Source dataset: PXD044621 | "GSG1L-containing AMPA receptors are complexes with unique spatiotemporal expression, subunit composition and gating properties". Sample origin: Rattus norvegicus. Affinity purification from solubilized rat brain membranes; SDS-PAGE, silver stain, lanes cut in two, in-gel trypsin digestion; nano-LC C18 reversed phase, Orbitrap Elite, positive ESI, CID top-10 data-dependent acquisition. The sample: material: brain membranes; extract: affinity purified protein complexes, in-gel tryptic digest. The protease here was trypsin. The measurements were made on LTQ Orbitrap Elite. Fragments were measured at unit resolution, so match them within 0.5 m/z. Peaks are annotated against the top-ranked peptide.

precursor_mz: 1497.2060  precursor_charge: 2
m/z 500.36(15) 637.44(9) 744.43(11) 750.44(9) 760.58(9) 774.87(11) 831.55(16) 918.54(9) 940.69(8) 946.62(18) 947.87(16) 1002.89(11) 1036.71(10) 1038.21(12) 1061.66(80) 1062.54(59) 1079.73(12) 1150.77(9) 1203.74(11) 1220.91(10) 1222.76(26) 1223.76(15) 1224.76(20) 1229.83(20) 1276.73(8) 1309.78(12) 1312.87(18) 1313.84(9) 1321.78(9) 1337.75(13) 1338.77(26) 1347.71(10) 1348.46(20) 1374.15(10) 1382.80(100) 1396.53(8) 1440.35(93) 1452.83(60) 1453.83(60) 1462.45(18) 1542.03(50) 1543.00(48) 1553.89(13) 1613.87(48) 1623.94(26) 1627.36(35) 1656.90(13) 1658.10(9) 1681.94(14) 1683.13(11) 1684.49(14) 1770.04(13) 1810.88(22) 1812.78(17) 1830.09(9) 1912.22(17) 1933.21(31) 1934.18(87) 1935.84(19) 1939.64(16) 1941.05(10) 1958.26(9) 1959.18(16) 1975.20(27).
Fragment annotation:
- 1036.71: y8
- 1312.87: y10 +FE
- 1542.03: y12 +TQ
- 1656.90: y13 +D
- 1770.04: y14 +I
- 1933.21: y15 +Y
- 1338.77: y21(2+)
- 637.44: b5
- 946.62: b8 +PIV
- 1061.66: b9 +D
- 1224.76: b10 +Y
- 1337.75: b11 +I
- 1452.83: b12 +D
- 1553.89: b13 +T
- 1681.94: b14 +Q
- 1958.26: b16 +FE
- 500.36: y4-H2O
- 1810.88: b15-H2O
- 1941.05: b16-NH3
- 918.54: a8
- 1309.78: a11
- 1062.54: b9+i
- 1313.84: y10+i
- 1453.83: b12+i
- 1543.00: y12+i
- 1658.10: y13+i
- 1683.13: b14+i
Best hit: DDSYRPIVDYIDTQFENYLQEELK
Assignment confidence: 0.90
Modified residues: none
Explained intensity: 45%
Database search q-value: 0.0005
Source protein: Septin-8 (Septin8, B0BNF1)
Measured neutral mass: 2992.397 Da